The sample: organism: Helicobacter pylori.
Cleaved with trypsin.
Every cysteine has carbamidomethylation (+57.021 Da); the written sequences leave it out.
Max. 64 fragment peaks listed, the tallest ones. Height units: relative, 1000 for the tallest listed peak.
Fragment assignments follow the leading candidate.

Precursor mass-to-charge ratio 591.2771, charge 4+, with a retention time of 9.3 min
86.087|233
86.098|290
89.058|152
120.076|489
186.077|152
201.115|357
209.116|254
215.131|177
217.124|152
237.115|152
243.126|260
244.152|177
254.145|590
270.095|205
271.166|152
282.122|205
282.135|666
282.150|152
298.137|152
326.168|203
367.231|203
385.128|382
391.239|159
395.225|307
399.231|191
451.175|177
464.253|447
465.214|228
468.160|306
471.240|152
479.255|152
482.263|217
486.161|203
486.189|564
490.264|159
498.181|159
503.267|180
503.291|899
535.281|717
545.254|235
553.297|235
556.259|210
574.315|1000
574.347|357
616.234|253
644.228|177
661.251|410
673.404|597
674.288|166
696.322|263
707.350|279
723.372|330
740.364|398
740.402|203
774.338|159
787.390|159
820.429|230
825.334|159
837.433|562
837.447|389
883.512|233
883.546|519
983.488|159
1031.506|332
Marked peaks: y5 545.254; y6 +E 674.288; y7 +L 787.390; y9 +PF 1031.506; b6 661.251; b7 +I 774.338; b6-NH3 644.228; Imm-L/I 86.098
Candidate: DPNNGYISLEIDPFLEDDAPK
Est. probability: 90%
PTMs: none; Molecular formula: C105H156N24O38; Precursor mass error: -9.3 ppm; Explained intensity: 10%; Bond coverage: 6 of 20; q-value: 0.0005; Organism: Helicobacter pylori; Neutral mass: 2361.079 Da; Order not fixed by the main ion series: D1-Y6, S8-D12, P13-F14, D17-K21